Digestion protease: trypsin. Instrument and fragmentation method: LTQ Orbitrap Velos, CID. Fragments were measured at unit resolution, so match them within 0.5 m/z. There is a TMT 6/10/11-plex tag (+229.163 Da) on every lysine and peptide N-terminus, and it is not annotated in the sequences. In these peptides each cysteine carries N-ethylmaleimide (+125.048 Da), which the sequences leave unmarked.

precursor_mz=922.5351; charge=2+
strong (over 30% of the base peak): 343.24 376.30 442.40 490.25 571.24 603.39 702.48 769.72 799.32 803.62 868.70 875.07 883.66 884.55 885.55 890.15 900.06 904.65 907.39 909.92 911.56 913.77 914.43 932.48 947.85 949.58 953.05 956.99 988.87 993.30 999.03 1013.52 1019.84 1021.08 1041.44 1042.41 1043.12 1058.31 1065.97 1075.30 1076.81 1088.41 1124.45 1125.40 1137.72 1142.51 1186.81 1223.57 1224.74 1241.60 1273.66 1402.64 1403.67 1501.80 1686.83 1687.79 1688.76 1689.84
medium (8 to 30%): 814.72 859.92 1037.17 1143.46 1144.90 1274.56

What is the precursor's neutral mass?
Computed: 1843.056 Da. Method: (m/z − 1.00728) × 2.

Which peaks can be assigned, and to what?
1501.80: y10, 913.77: precursor-H2O^2+, 1402.64: y9, 603.39: y3, 571.24: b3, 1273.66: y8, 1223.57: b8-H2O, 1041.44: b6, 376.30: y1, 799.32: b4, 932.48: y6, 343.24: b1, 1142.51: b7, 803.62: y5, 1241.60: b8, 1042.41: b6 iso1, 490.25: y2, 1403.67: y9 iso1, 702.48: y4, 1224.74: b8-H2O iso1, 1143.46: b7 iso1, 1274.56: y8 iso1

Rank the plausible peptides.
LVECLETVLNK
Probability correct: 99%

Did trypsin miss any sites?
It has none.

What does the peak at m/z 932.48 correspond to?
The peak at m/z 932.48 comes from y6, that is, the last 6 residues (ETVLNK), charge 1+.

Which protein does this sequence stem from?
AP-2 complex subunit alpha-1 (Ap2a1, P17426), residues 280 to 290.